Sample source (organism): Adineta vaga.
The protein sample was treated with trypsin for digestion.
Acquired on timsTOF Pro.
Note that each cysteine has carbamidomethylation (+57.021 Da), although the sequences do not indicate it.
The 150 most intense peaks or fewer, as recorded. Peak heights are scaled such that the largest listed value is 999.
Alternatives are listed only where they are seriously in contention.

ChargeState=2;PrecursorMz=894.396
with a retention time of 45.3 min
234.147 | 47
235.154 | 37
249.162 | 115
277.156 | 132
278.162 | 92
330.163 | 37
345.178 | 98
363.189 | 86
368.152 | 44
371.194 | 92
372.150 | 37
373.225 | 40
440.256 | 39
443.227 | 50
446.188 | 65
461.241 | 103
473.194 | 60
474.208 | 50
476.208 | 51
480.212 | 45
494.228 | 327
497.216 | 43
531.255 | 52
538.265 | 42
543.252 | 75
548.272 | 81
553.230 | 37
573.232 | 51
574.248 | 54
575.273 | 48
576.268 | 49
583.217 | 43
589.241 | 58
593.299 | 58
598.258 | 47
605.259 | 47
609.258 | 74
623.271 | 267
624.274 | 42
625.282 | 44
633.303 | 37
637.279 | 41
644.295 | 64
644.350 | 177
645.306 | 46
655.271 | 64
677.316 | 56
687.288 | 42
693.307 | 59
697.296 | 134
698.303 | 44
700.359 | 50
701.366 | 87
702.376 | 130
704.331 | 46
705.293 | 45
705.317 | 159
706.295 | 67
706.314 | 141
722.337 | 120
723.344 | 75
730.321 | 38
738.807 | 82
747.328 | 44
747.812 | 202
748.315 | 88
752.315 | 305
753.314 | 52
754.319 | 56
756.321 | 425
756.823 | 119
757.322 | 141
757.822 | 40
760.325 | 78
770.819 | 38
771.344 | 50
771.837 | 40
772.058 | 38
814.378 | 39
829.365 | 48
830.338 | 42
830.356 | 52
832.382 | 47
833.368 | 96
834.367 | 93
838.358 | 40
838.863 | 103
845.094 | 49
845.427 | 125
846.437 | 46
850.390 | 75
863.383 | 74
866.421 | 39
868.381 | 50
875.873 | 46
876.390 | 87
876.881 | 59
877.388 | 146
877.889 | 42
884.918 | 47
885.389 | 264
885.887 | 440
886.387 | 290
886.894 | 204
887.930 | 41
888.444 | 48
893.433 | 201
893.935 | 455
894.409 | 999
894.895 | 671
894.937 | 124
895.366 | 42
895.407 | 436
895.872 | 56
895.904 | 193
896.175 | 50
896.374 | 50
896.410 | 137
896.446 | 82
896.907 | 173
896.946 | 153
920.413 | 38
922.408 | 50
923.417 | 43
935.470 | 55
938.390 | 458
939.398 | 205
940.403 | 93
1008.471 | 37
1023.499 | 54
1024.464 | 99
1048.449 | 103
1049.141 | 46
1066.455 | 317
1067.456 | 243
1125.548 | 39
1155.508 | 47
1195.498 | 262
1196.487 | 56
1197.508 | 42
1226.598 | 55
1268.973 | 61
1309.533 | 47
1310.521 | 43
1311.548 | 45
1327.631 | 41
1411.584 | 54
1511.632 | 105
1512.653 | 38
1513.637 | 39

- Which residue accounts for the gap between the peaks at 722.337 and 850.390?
  gap=128.053; residue=glutamine (Q); residue mass=128.059

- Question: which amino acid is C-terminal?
  Lysine, K.

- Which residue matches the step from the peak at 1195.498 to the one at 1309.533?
  The spacing comes out at 114.035. That corresponds to asparagine (N), residue mass 114.043.

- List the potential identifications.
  {"LYTTNEQWEEMESK": "near certain, 99%"}

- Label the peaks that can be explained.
  y2 = 234.15, a2 = 249.16, b2 = 277.16, y3-H2O = 345.18, y3 = 363.19, int(NEQ) = 372.15, int(TTNE) = 446.19, b4-H2O = 461.24, int(YTTN) = 480.21, y4 = 494.23, int(EQWE) = 573.23, b5-NH3 = 576.27, y9-H2O^2 = 589.24, b5 = 593.30, y9^2 = 598.26, y5-H2O = 605.26, y5 = 623.27, y5 M+1 = 624.27, y10^2 = 655.27, b6-H2O = 704.33, b6-NH3 = 705.32, b6-NH3 M+1 = 706.31, b6 = 722.34, b6 M+1 = 723.34, y12-NH3^2 = 747.81, y12-NH3^2 M+1 = 748.32, y6 = 752.32, y6 M+1 = 753.31, y12^2 = 756.32, y12^2 M+1 = 756.82, y12^2 M+2 = 757.32, y12^2 M+3 = 757.82, b7-H2O = 832.38, b7-NH3 = 833.37, b7-NH3 M+1 = 834.37, b7 = 850.39, precursor-H2O^2 = 885.39, precursor-NH3^2 = 885.89, precursor-NH3^2 M+1 = 886.39, precursor-NH3^2 M+2 = 886.89, y7 = 938.39, y7 M+1 = 939.40, y7 M+2 = 940.40, y8-H2O = 1048.45, y8 = 1066.46, y8 M+1 = 1067.46, y9 = 1195.50, y10 = 1309.53, y12 = 1511.63

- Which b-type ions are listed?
  b2, b5, b6 and b7.